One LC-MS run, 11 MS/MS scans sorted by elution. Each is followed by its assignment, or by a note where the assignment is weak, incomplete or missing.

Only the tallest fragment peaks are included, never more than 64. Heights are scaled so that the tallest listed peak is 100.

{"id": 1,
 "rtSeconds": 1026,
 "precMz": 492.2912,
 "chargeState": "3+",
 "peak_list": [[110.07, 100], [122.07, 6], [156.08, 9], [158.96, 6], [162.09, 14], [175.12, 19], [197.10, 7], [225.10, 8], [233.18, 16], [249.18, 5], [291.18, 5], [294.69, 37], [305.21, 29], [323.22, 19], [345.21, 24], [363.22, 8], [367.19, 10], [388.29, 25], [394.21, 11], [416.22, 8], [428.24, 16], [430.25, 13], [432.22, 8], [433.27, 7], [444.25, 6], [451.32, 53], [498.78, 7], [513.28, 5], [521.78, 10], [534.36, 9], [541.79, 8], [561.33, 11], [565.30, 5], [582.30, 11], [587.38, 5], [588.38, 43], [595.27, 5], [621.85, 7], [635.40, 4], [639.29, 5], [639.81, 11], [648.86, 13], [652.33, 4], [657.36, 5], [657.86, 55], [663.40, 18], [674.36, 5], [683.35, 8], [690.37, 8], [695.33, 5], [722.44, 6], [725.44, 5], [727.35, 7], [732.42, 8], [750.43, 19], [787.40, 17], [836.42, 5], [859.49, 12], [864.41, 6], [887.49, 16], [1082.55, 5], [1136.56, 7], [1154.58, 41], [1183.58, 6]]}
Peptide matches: {"[+304.2071]-KTESHHK[+304.2071]": "65%", "K[+304.2071]TESHHK[+304.2071]": "15%", "anything else": "20%"}
Peak assignments, assuming the first:
y(1) +K[+304.2071]: 451.32
y(2) +H: 588.38
y(2)++: 294.69
y(3) +H: 725.44
y(3)++: 363.22
y(6)++ +TES: 521.78
b(2) +[+304.2071]-KT: 534.36
b(3) +E: 663.40
b(4) +S: 750.43
b(5) +H: 887.49
b(5)++: 444.25
b(4)-H2O: 732.42
a(3): 635.40
a(4): 722.44
a(5): 859.49
immonium H: 110.07
cleaved tag: 305.21

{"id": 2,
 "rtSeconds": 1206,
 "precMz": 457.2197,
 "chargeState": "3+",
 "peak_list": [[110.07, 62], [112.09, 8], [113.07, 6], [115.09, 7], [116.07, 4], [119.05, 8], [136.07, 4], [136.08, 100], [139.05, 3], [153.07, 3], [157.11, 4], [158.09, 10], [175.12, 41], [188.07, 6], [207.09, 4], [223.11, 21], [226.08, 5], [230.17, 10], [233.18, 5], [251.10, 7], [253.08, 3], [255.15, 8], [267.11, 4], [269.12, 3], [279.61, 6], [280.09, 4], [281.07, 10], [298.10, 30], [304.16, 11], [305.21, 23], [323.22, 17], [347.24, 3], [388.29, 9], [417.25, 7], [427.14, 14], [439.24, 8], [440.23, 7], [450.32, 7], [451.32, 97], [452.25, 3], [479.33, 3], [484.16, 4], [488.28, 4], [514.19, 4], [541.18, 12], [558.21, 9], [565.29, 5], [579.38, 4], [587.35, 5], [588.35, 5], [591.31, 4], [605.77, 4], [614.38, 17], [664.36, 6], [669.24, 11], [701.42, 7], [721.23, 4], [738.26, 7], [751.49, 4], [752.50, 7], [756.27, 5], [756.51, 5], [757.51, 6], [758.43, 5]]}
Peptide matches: {"C[+57.0215]HEGGQSYK[+304.2071]": "99%"}
Peak assignments:
y(1) +K[+304.2071]: 451.32
y(2) +Y: 614.38
y(3) +S: 701.42
b(2) +C[+57.0215]H: 298.10
b(3) +E: 427.14
b(4) +G: 484.16
b(5) +G: 541.18
b(6) +Q: 669.24
b(7) +S: 756.27
b(2)-H2O: 280.09
b(7)-H2O: 738.26
SY-CO internal: 223.11
SY internal: 251.10
HE internal: 267.11
immonium H: 110.07
immonium Y: 136.08
cleaved tag: 305.21

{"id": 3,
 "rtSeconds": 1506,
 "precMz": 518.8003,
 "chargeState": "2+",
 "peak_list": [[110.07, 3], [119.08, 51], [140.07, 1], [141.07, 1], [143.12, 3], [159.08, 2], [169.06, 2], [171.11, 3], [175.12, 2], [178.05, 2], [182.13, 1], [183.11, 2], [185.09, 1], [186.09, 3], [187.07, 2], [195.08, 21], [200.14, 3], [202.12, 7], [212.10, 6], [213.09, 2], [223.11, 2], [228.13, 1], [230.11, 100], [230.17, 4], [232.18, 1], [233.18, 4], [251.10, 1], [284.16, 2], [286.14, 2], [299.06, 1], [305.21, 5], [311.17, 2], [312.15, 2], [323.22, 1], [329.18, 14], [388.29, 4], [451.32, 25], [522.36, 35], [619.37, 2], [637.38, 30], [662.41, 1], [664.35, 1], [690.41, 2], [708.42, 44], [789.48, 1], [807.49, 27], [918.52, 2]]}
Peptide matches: {"TQVADAK[+304.2071]": "99%"}
Peak assignments:
y(1) +K[+304.2071]: 451.32
y(2) +A: 522.36
y(3) +D: 637.38
y(4) +A: 708.42
y(5) +V: 807.49
b(2) +TQ: 230.11
b(3) +V: 329.18
y(3)-H2O: 619.37
y(4)-H2O: 690.41
y(5)-H2O: 789.48
y(6)-NH3: 918.52
b(2)-H2O: 212.10
b(2)-NH3: 213.09
b(3)-H2O: 311.17
b(3)-NH3: 312.15
a(2): 202.12
VA-CO internal: 143.12
AD-CO internal: 159.08
VA internal: 171.11
AD internal: 187.07
QV-CO internal: 200.14
QV internal: 228.13
VAD internal: 286.14
cleaved tag: 305.21

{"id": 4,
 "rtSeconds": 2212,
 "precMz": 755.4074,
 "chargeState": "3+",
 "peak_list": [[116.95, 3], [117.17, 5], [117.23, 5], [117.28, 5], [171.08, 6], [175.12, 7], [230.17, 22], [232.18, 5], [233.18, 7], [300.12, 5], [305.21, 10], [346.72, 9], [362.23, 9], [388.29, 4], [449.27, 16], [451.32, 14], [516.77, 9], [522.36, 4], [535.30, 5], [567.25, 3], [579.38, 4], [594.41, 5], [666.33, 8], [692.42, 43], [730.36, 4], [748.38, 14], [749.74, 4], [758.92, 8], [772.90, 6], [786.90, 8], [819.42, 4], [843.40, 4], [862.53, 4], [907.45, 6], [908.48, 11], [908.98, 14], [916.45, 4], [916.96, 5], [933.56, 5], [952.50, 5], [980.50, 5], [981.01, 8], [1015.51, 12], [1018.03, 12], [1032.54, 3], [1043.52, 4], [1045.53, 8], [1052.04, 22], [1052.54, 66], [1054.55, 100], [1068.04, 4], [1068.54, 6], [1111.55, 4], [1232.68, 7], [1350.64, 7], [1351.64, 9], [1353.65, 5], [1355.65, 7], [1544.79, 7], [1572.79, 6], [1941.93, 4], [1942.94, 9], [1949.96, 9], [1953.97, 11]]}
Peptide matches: {"[+304.2071]-GSP[+15.9949]GEAGRP[+15.9949]GEAGLP[+15.9949]GAK[+304.2071]": "70%", "anything else": "30%"}
Peak assignments:
y(1) +K[+304.2071]: 451.32
y(2) +A: 522.36
y(3) +G: 579.38
y(4) +P[+15.9949]: 692.42
y(4)++: 346.72
y(6) +GL: 862.53
y(7) +A: 933.56
y(10) +P[+15.9949]GE: 1232.68
y(13)++ +AGR: 758.92
y(16)++ +P[+15.9949]GE: 908.48
b(1) +[+304.2071]-G: 362.23
b(2) +S: 449.27
b(5) +P[+15.9949]GE: 748.38
b(6) +A: 819.42
b(8) +GR: 1032.54
b(8)++: 516.77
b(11)++ +P[+15.9949]GE: 666.33
b(13)++ +AG: 730.36
b(14) +L: 1572.79
b(14)++: 786.90
b(17)++ +P[+15.9949]GA: 907.45
b(8)-NH3: 1015.51
a(14): 1544.79
precursor-NH3+++: 749.74
P[+15.9949]GE internal: 300.12
cleaved tag: 305.21
y(16)++ isotope: 908.98

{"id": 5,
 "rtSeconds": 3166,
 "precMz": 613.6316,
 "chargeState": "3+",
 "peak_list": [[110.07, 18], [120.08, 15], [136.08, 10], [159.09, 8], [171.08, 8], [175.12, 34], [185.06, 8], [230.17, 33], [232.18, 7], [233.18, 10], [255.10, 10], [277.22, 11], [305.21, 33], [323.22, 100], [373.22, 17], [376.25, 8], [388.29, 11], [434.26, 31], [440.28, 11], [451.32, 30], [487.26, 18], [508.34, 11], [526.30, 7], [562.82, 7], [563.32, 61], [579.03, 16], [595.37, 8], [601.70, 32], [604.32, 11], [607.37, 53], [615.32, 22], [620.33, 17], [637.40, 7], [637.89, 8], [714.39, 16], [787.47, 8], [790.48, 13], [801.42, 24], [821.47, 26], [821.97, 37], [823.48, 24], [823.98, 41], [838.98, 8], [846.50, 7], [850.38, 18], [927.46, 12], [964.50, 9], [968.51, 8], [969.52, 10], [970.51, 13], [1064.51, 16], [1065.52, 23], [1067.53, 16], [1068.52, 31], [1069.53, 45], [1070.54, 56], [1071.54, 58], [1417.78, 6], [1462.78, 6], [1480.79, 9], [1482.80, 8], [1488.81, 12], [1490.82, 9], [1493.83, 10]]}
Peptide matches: {"[+304.2071]-EWN[+0.9840]DSTSVQNPTR": "90%"}
Peak assignments:
y(1) +R: 175.12
y(3) +PT: 373.22
y(4) +N: 487.26
y(5) +Q: 615.32
y(6) +V: 714.39
y(7) +S: 801.42
b(1) +[+304.2071]-E: 434.26
b(2) +W: 620.33
b(4) +N[+0.9840]D: 850.38
immonium W: 159.09
cleaved tag: 305.21

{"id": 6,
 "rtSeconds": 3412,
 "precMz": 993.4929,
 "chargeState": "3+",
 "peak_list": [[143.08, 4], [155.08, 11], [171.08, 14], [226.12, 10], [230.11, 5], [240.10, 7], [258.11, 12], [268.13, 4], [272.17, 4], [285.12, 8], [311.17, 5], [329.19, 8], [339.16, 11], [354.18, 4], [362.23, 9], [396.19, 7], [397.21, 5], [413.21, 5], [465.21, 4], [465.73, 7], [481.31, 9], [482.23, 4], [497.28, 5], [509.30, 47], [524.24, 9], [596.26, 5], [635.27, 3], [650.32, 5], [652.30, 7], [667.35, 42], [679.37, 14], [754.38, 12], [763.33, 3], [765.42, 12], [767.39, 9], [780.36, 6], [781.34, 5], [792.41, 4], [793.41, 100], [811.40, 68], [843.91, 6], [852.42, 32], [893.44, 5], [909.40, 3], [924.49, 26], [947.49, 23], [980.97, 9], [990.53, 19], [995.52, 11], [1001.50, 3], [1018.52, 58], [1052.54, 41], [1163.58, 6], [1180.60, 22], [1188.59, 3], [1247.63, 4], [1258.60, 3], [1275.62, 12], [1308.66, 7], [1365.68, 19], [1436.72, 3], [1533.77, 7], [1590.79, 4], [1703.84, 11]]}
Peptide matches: {"[+304.2071]-GFP[+15.9949]GNPGAP[+15.9949]GSP[+15.9949]GPAGQQGAIGSP[+15.9949]GPAGPR": "75%", "anything else": "25%"}
Peak assignments:
y(2) +PR: 272.17
y(3) +G: 329.19
y(5) +PA: 497.28
y(7) +P[+15.9949]G: 667.35
y(8) +S: 754.38
y(9) +G: 811.40
y(10) +I: 924.49
y(11) +A: 995.52
y(12) +G: 1052.54
y(13) +Q: 1180.60
y(14) +Q: 1308.66
y(15) +G: 1365.68
y(16) +A: 1436.72
y(17) +P: 1533.77
y(17)++: 767.39
y(18) +G: 1590.79
y(19) +P[+15.9949]: 1703.84
y(19)++: 852.42
y(22)++ +P[+15.9949]GS: 980.97
b(1) +[+304.2071]-G: 362.23
b(2) +F: 509.30
b(4) +P[+15.9949]G: 679.37
b(5) +N: 793.41
b(7) +PG: 947.49
b(8) +A: 1018.52
b(10) +P[+15.9949]G: 1188.59
b(11) +S: 1275.62
y(7)-NH3: 650.32
y(13)-NH3: 1163.58
y(19)-NH3++: 843.91
b(8)-NH3: 1001.50
b(11)-NH3: 1258.60
a(2): 481.31
a(5): 765.42
a(8): 990.53
a(11): 1247.63
P[+15.9949]G-CO internal: 143.08
PG internal: 155.08
P[+15.9949]G internal: 171.08
PGA internal: 226.12
P[+15.9949]GS-H2O internal: 240.10
P[+15.9949]GS internal: 258.11
P[+15.9949]GP internal: 268.13
P[+15.9949]GN internal: 285.12
PGAP[+15.9949] internal: 339.16
PAGQ internal: 354.18
PGAP[+15.9949]G internal: 396.19
PAGQQ internal: 482.23
P[+15.9949]GPAGQ internal: 524.24

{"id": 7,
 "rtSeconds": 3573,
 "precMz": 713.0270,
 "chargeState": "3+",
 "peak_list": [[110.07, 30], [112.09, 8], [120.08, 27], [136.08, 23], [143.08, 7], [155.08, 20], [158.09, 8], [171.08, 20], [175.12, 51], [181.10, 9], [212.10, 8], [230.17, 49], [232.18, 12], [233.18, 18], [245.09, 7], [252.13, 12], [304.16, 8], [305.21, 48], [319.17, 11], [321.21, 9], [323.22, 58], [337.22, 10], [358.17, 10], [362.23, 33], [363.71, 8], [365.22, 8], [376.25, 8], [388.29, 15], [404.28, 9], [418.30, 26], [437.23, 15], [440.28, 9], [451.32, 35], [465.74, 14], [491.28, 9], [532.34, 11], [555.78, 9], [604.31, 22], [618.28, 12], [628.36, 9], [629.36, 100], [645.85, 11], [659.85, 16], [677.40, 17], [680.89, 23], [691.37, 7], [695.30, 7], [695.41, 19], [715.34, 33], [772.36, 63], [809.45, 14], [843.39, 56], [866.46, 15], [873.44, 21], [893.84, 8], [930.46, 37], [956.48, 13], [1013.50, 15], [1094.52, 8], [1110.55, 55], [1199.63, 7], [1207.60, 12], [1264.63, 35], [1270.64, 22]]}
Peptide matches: {"[+304.2071]-GPP[+15.9949]GPM[+15.9949]GPPGLAGPP[+15.9949]GESGR": "65%", "[+304.2071]-GPP[+15.9949]GP[+15.9949]MGPPGLAGPP[+15.9949]GESGR": "5%", "anything else": "30%"}
Peak assignments, assuming the first:
y(1) +R: 175.12
y(3) +SG: 319.17
y(6) +P[+15.9949]GE: 618.28
y(7) +P: 715.34
y(7)++: 358.17
y(8) +G: 772.36
y(9) +A: 843.39
y(10) +L: 956.48
y(11) +G: 1013.50
y(12) +P: 1110.55
y(12)++: 555.78
y(13) +P: 1207.60
y(13)++: 604.31
y(14) +G: 1264.63
b(1) +[+304.2071]-G: 362.23
b(4) +PP[+15.9949]G: 629.36
b(6) +PM[+15.9949]: 873.44
b(7) +G: 930.46
y(1)-NH3: 158.09
b(6)-CH4SO: 809.45
b(7)-CH4SO: 866.46
P[+15.9949]G-CO internal: 143.08
GP internal: 155.08
P[+15.9949]G internal: 171.08
PM[+15.9949] internal: 245.09
GPP internal: 252.13
PPGL internal: 365.22
immonium R-NH3: 112.09
cleaved tag: 305.21

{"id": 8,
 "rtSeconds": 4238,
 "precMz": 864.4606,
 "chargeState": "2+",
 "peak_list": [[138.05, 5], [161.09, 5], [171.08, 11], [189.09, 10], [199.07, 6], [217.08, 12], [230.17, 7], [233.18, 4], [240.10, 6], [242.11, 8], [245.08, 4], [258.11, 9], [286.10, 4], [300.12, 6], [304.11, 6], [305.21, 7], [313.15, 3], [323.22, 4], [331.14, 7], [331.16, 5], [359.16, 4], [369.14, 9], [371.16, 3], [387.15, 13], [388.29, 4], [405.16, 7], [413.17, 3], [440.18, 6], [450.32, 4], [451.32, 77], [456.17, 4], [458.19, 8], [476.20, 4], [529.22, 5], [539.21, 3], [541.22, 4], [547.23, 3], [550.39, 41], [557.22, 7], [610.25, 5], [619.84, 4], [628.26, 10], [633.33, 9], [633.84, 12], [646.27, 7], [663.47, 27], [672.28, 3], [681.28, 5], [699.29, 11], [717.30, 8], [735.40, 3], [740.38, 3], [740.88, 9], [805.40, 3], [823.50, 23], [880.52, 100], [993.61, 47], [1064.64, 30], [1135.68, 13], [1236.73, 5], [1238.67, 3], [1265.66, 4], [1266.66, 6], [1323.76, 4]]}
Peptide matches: {"STSESTAALGC[+57.0215]LVK[+304.2071]": "99%"}
Peak assignments:
y(1) +K[+304.2071]: 451.32
y(2) +V: 550.39
y(3) +L: 663.47
y(4) +C[+57.0215]: 823.50
y(5) +G: 880.52
y(6) +L: 993.61
y(7) +A: 1064.64
y(8) +A: 1135.68
y(9) +T: 1236.73
y(10) +S: 1323.76
b(2) +ST: 189.09
b(4) +SE: 405.16
b(2)-H2O: 171.08
b(3)-H2O: 258.11
b(4)-H2O: 387.15
b(7)-H2O: 646.27
b(8)-H2O: 717.30
a(2): 161.09
SE-H2O internal: 199.07
SE internal: 217.08
SES-H2O internal: 286.10
SES internal: 304.11
LGC[+57.0215] internal: 331.14
STAA internal: 331.16
cleaved tag: 305.21

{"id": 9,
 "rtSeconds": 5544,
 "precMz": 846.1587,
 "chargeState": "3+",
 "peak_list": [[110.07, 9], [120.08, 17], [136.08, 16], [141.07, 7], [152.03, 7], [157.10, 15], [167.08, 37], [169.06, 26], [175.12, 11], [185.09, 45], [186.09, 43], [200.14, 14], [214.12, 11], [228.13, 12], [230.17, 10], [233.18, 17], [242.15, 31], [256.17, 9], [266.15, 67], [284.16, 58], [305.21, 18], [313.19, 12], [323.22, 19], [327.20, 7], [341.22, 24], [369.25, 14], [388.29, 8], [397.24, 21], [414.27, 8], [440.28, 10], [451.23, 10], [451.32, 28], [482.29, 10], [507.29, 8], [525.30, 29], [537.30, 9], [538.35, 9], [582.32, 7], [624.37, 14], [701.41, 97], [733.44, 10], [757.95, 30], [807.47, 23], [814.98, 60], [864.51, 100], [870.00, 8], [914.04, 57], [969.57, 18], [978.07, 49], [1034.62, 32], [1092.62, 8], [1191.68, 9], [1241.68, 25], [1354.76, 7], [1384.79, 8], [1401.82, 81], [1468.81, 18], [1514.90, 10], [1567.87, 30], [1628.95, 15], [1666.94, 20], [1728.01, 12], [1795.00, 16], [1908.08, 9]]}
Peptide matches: {"GQPSVLQVVNLPIVERPVC[+57.0215]K[+304.2071]": "99%"}
Peak assignments:
y(1) +K[+304.2071]: 451.32
y(4) +PVC[+57.0215]: 807.47
y(5)++ +R: 482.29
y(6) +E: 1092.62
y(7) +V: 1191.68
y(9) +PI: 1401.82
y(9)++: 701.41
y(10) +L: 1514.90
y(10)++: 757.95
y(11) +N: 1628.95
y(11)++: 814.98
y(12) +V: 1728.01
y(12)++: 864.51
y(14)++ +QV: 978.07
y(15)++ +L: 1034.62
b(2) +GQ: 186.09
b(6): 582.32
y(9)-NH3: 1384.79
y(14)-NH3++: 969.57
b(2)-NH3: 169.06
b(5)-H2O: 451.23
PS-CO internal: 157.10
PS-H2O internal: 167.08
PS internal: 185.09
QV-CO internal: 200.14
VN internal: 214.12
QV internal: 228.13
LQ internal: 242.15
PSV-H2O internal: 266.15
PSV internal: 284.16
VVN internal: 313.19
QVV internal: 327.20
VLQ internal: 341.22
PSVL internal: 397.24
VLQV internal: 440.28
PSVLQ internal: 525.30
PSVLQV internal: 624.37
cleaved tag: 305.21

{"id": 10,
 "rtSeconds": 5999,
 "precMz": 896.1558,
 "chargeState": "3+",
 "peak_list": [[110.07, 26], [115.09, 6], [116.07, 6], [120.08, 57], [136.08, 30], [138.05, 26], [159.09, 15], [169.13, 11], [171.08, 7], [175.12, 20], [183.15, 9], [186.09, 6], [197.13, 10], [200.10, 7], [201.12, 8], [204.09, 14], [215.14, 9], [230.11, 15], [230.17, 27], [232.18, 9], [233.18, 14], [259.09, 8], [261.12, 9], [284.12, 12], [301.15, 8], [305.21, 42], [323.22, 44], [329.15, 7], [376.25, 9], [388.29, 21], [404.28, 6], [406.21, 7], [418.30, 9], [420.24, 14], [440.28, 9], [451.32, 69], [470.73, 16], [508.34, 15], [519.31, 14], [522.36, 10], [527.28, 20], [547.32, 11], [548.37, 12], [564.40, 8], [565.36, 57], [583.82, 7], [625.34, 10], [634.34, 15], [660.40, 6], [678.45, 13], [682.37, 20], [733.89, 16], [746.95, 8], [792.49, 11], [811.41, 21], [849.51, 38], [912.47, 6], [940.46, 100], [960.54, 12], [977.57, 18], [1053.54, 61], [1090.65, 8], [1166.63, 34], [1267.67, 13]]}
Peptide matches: {"[+304.2071]-DVYEELLTQAEIQGNINK[+304.2071] via the M+1 peak": "99%"}
Peak assignments:
y(1) +K[+304.2071]: 451.32
y(2) +N: 565.36
y(3) +I: 678.45
y(4) +N: 792.49
y(5) +G: 849.51
y(6) +Q: 977.57
y(7) +I: 1090.65
b(1) +[+304.2071]-D: 420.24
b(2) +V: 519.31
b(3) +Y: 682.37
b(4) +E: 811.41
b(5) +E: 940.46
b(6) +L: 1053.54
b(7) +L: 1166.63
b(8) +T: 1267.67
y(6)-NH3: 960.54
a(5): 912.47
QG internal: 186.09
LT-H2O internal: 197.13
QA internal: 200.10
LT internal: 215.14
TQ internal: 230.11
EE internal: 259.09
TQA internal: 301.15
QAE internal: 329.15
immonium Y: 136.08
cleaved tag: 305.21

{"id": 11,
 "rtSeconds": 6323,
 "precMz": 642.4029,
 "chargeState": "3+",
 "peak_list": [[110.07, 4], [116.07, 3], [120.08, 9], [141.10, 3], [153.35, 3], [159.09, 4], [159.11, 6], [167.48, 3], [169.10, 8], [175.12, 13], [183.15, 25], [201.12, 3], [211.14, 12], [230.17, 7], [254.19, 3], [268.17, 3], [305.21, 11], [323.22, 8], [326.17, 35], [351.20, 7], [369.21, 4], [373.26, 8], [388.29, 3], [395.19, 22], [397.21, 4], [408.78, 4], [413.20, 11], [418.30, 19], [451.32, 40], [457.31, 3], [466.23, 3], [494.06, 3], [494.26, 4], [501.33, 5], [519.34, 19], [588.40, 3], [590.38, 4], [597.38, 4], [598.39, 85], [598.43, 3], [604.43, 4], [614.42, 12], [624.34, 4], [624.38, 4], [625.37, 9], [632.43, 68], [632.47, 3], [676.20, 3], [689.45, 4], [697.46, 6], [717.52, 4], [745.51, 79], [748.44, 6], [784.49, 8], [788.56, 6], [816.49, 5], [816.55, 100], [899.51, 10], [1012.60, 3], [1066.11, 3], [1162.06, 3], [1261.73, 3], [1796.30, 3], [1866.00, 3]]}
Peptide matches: {"[+304.2071]-LTLLAPLN[+0.9840]SVFK[+304.2071]": "90%"}
Peak assignments:
y(1) +K[+304.2071]: 451.32
y(2) +F: 598.39
y(3) +V: 697.46
y(4) +S: 784.49
y(5) +N[+0.9840]: 899.51
y(6) +L: 1012.60
b(1) +[+304.2071]-L: 418.30
b(2) +T: 519.34
b(3) +L: 632.43
b(4) +L: 745.51
b(5) +A: 816.55
b(2)-H2O: 501.33
b(3)-H2O: 614.42
a(3): 604.43
a(4): 717.52
a(5): 788.56
AP-CO internal: 141.10
AP internal: 169.10
PL-CO internal: 183.15
PL internal: 211.14
PLN[+0.9840] internal: 326.17
APLN[+0.9840] internal: 397.21
PLN[+0.9840]S internal: 413.20
immonium F: 120.08
cleaved tag: 305.21

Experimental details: Species of origin: Homo sapiens. The proteins were cleaved with trypsin. Instrument used: Orbitrap Exploris 480. Fragmentation used: HCD.